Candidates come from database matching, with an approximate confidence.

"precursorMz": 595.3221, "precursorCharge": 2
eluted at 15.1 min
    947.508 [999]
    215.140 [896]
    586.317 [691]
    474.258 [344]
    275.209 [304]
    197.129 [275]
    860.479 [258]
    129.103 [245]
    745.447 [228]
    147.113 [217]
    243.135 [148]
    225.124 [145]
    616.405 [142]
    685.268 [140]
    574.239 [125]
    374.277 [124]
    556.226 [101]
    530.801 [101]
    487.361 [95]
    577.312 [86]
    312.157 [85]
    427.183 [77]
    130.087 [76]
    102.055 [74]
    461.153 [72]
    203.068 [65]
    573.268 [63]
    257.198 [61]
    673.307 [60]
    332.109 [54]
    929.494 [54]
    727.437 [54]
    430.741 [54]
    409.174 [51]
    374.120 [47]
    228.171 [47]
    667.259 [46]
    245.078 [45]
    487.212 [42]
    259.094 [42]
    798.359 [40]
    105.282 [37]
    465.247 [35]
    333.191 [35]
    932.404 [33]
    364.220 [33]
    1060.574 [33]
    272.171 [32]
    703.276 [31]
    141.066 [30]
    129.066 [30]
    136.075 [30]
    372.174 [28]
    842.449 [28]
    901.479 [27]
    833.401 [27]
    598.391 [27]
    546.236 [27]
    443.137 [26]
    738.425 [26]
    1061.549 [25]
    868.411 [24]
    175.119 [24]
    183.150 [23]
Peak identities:
m/z 147.113: y1
m/z 275.209: y2
m/z 374.277: y3
m/z 487.361: y4
m/z 616.405: y5
m/z 745.447: y6
m/z 860.479: y7
m/z 430.741: y7²⁺
m/z 947.508: y8
m/z 474.258: y8²⁺
m/z 530.801: y9²⁺
m/z 243.135: b2
m/z 574.239: b5
m/z 703.276: b6
m/z 129.103: y1-H2O
m/z 130.087: y1-NH3
m/z 257.198: y2-H2O
m/z 598.391: y5-H2O
m/z 727.437: y6-H2O
m/z 364.220: y6-H2O²⁺
m/z 929.494: y8-H2O
m/z 465.247: y8-H2O²⁺
m/z 225.124: b2-H2O
m/z 312.157: b3-H2O
m/z 427.183: b4-H2O
m/z 556.226: b5-H2O
m/z 685.268: b6-H2O
m/z 798.359: b7-H2O
m/z 102.055: a1
m/z 215.140: a2
m/z 586.317: p-H2O²⁺
m/z 203.068: internal-SD
m/z 228.171: internal-VK
m/z 245.078: internal-DE
m/z 259.094: internal-EE
m/z 332.109: internal-SDE
m/z 374.120: internal-DEE
m/z 461.153: internal-SDEE
Call: ELSDEELVKK
How sure: 99%
Other contenders: none
Bonds covered: 9 of 9; Protein: Large ribosomal subunit protein uL29 (rpmC, A0A1M6G8I7); Position in protein: 8-17; Precursor neutral mass: 1188.630 Da

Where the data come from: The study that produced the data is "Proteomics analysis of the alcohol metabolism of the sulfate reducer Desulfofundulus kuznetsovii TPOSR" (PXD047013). The sample originates from Desulfofundulus sp. TPOSR. Recorded for this sample: strain: TPOSR (DSM 110707); genome: GCF_011393055.1; material: cells; treatment: lactate (20 mM) as electron donor; time: mid-exponential phase. The peptides result from digestion with trypsin. Instrument and fragmentation method: Orbitrap Exploris 480, HCD.